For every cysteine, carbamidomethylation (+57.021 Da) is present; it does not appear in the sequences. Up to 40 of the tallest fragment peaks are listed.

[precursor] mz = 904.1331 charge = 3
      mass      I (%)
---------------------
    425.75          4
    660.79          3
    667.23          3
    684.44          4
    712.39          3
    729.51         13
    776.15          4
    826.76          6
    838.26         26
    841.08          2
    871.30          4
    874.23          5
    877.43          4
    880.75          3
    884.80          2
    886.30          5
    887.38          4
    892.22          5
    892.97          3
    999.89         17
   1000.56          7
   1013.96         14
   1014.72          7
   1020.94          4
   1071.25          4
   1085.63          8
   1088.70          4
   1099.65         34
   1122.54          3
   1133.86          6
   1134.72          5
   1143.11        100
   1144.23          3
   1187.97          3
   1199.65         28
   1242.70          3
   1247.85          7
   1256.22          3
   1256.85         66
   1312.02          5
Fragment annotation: 684.44 = b7, 729.51 = y13++, 838.26 = y23+++, 1013.96 = y18++, 1071.25 = y19++, 1088.70 = b20++, 1099.65 = y20++, 1122.54 = b11-H2O, 1143.11 = y21++, 1199.65 = y22++, 1256.85 = y23++
Rank 1: VVNISGNPDES(fo)IPVQKDLLETASEK
P(correct): 0.35
Precursor neutral mass: 2709.377 Da

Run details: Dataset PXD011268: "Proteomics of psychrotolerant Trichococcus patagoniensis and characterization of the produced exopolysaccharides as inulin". The biological material was derived from Trichococcus patagoniensis. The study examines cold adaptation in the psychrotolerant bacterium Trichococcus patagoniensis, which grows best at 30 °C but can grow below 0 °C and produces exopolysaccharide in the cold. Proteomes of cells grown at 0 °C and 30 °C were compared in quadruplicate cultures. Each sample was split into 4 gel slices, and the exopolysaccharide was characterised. Experimental condition: strain: DSM 18806T; material: cells; treatment: growth at 30 °C; extract: French press lysate, in-gel tryptic digest; fraction: gel slice a. Protease: trypsin. The instrument in this experiment was LTQ Orbitrap; ions were fragmented by CID. Expect fragment mass errors of up to 0.5 m/z.